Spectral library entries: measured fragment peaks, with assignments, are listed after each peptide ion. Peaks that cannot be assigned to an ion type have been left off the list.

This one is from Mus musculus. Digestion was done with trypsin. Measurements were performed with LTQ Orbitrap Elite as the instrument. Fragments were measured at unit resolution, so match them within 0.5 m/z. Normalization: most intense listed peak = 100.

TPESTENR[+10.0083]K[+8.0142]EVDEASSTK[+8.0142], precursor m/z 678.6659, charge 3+
199.08 2 b2
256.21 3 y2
310.13 6 b3-H2O
328.25 5 b3
501.40 10 y5
531.40 12 b9++
606.81 42 y16-H2O+++
612.92 37 y16+++
695.55 24 y12++
759.93 14 y13++
767.71 6 b13++
810.74 27 y14++
854.13 100 y15++
880.80 23 b16-H2O++
918.75 84 y16++
940.75 10 b17++
967.16 18 y17++
973.49 6 y9
Reliability: 0.99

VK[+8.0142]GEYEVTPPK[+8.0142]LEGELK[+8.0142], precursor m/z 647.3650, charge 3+
236.22 1 b2
268.24 5 y2
458.08 2 b8++
513.85 12 y9++
564.60 4 y10++
759.68 11 y13++
837.21 6 b15++
844.24 10 y15-H2O++
853.17 100 y15++
914.53 5 b8
921.25 3 y16++
929.63 4 y8
930.56 2 y8 13C
1026.63 6 y9
1027.72 2 y9 13C
Reliability: 0.99

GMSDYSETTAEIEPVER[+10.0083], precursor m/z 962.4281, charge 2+
492.31 7 y4-H2O
510.33 100 y4
622.52 14 y5-NH3
639.35 67 y5
640.35 8 y5 13C
752.53 38 y6
767.48 10 y13++
770.44 12 b7
853.44 11 b8-H2O
863.61 12 y7-H2O
881.57 63 y7
882.52 12 y7 13C
952.73 31 y8
1025.42 18 b10-H2O
1043.57 15 b10
1053.68 39 y9
1054.72 7 y9 13C
1154.65 67 y10
1155.62 20 y10 13C
1172.66 8 b11
1267.53 28 b12-H2O
1268.57 10 b12-H2O 13C
1283.85 15 y11
1285.54 41 b12
1286.67 15 b12 13C
1370.81 19 y12
1371.90 7 y12 13C
1396.62 28 b13-H2O
1397.76 15 b13-H2O 13C
1414.73 50 b13
1415.79 22 b13 13C
1534.02 8 y13
1740.05 10 b16
Reliability: 0.99